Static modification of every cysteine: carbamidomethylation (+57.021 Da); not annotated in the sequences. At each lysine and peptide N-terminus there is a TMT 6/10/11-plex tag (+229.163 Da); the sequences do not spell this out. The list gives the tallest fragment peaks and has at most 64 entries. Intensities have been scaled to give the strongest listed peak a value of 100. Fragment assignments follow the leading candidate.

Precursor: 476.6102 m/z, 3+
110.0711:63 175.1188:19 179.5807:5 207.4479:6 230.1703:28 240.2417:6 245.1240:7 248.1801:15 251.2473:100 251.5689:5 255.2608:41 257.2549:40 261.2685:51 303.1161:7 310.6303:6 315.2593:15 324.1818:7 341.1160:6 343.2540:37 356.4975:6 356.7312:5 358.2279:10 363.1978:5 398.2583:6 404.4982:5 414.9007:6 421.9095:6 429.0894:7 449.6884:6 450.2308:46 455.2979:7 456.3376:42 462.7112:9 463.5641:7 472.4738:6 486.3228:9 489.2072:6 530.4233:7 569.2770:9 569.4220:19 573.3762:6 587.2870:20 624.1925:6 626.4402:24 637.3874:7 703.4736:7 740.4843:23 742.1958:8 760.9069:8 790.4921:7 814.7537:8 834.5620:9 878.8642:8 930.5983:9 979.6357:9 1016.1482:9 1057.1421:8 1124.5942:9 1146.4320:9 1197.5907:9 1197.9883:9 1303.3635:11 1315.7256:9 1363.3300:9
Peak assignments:
110.0711	H immonium
175.1188	y1
230.1703	cleaved tag
245.1240	y2-NH3
315.2593	a1
343.2540	b1
363.1978	y3
450.2308	y4
456.3376	b2
569.2770	y5-H2O
569.4220	b3
587.2870	y5
626.4402	b4
740.4843	b5
Interpretation: ILIGNTHSTSR
Confidence in the match: 0.99
Formula: C58[13C]4H107N18[15N]O19 | Mass error: -0.5 ppm | Bonds covered: 9 of 10 | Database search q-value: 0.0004 | Species: Mytilus galloprovincialis | Precursor neutral mass: 1426.809 Da | Residues whose order the peaks leave open: T9-S10

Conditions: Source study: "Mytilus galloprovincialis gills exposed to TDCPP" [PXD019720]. The sample originates from Mytilus galloprovincialis. Conditions of this sample: run type: fraction series; material: gills; mixed conditions: control, solvent control (acetone) and TDCPP 10 µg/L at 7 and 28 days; extract: high pH reversed-phase peptide fraction; fraction: fraction 8. Cleavage enzyme: trypsin. Spectra were acquired on LTQ Orbitrap Elite.